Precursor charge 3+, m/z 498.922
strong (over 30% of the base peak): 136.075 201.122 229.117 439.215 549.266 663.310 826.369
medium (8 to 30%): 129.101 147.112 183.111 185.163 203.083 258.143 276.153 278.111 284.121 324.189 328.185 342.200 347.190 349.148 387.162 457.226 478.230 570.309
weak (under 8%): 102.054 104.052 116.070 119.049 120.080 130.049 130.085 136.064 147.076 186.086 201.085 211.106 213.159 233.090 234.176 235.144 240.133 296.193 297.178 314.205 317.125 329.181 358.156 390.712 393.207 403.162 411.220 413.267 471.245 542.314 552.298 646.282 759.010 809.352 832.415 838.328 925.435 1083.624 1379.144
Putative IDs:
1. EVLDLVYNAMAEK | 99%
Mods: none; Chemical formula: C66H107N15O22S; Monoisotopic mass: 1493.7436 Da; Bond coverage: 11 of 12; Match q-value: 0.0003
Fragment ions: 102.054 -> a1, 104.052 -> immonium M, 129.101 -> y1-H2O, 130.085 -> y1-NH3, 136.075 -> immonium Y, 147.112 -> y1, 185.163 -> internal-VL-CO, 186.086 -> internal-NA, 201.085 -> internal-AE, 201.122 -> a2, 203.083 -> internal-AM, 211.106 -> b2-H2O, 213.159 -> internal-VL, 229.117 -> b2, 258.143 -> y2-H2O, 276.153 -> y2, 278.111 -> internal-YN, 314.205 -> a3, 317.125 -> internal-NAM, 324.189 -> b3-H2O, 328.185 -> internal-VLD, 329.181 -> y3-H2O, 342.200 -> b3, 347.190 -> y3, 349.148 -> internal-YNA, 403.162 -> internal-AMAE, 439.215 -> b4-H2O, 457.226 -> b4, 478.230 -> y4, 542.314 -> a5, 549.266 -> y5, 552.298 -> b5-H2O, 570.309 -> b5, 646.282 -> y6-NH3, 663.310 -> y6, 826.369 -> y7, 925.435 -> y8

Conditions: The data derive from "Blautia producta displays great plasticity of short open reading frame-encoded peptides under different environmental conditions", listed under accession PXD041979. This sample is of Blautia producta ATCC 27340 = DSM 2950 origin. The proteins underwent trypsin digestion. The method of fragmentation was HCD.